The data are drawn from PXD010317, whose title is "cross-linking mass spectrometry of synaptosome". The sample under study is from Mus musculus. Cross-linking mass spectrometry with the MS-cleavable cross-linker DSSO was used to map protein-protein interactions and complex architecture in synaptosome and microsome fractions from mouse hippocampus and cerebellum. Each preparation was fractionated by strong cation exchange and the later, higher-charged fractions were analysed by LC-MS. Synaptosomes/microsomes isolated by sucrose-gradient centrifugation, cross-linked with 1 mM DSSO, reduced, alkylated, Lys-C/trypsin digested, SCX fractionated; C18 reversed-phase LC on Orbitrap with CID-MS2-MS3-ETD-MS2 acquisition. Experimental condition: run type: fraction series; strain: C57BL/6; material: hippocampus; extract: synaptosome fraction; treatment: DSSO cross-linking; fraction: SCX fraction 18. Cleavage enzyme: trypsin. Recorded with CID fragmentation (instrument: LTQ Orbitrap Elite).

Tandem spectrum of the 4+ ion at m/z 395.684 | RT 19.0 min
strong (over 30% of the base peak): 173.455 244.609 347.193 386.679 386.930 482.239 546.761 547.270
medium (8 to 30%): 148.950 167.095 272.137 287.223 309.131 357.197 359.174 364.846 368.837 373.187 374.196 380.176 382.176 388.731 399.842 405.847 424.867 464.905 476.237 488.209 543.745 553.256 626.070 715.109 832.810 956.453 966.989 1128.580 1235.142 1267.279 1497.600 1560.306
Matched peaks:
b4^2 244.609
b2 272.137
b5^2 309.131
y3 347.193
b3 359.174
y9^3 364.846
b9^3 368.837
RSE internal 373.187
y4 476.237
y8^2 482.239
b4 488.209
b9-H2O^2 543.745
y9^2 546.761
Proposed peptides:
1) DRSEEERTTEAEK: 0.99
Explained intensity: 41%
Observed mass: 1578.707 Da